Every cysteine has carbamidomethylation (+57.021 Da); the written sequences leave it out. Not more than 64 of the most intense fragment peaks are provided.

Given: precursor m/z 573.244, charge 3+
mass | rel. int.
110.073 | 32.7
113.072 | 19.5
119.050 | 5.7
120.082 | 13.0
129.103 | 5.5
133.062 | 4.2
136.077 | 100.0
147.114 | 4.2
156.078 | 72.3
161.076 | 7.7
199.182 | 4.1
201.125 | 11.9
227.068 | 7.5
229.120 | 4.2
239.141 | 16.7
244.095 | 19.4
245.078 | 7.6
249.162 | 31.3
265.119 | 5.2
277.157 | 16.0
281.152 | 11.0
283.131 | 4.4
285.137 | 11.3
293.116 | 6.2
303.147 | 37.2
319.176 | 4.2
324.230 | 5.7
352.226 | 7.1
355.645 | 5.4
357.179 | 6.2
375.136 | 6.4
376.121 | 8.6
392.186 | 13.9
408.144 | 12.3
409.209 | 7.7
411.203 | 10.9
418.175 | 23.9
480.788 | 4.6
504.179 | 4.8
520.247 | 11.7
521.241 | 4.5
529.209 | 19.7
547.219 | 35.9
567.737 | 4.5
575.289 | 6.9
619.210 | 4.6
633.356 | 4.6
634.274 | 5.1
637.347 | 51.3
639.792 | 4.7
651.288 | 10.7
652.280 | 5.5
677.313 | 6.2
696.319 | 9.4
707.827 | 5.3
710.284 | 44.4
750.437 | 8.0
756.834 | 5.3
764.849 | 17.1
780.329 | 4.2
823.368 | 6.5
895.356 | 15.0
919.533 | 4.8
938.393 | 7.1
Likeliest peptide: YLDQMEDLYEDFH
Posterior probability: 99%
Mods: none | Matched intensity: 69% | Bonds covered: 11 of 12 | Protein match: ATPase GET3 (GET3, O43681) | Protein positions: 302-314 | Measured neutral mass: 1716.710 Da
Assigned peaks: 156.078 = y(1), 303.147 = y(2), 418.175 = y(3), 547.219 = y(4), 710.284 = y(5), 355.645 = y(5)(2+), 823.368 = y(6), 938.393 = y(7), 277.157 = b(2), 392.186 = b(3), 520.247 = b(4), 651.288 = b(5), 780.329 = b(6), 895.356 = b(7), 285.137 = y(2)-H2O, 529.209 = y(4)-H2O, 249.162 = a(2), 201.125 = LD-CO internal, 227.068 = ED-H2O internal, 229.120 = LD internal, 244.095 = DQ internal, 245.078 = ED internal, 265.119 = YE-CO internal, 293.116 = YE internal, 357.179 = LDQ internal, 375.136 = DQM internal, 376.121 = MED internal, 408.144 = YED internal, 504.179 = DQME internal, 110.073 = H immonium, 120.082 = F immonium, 136.077 = Y immonium

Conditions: The specimen is from Homo sapiens. Fragment ions were generated by HCD.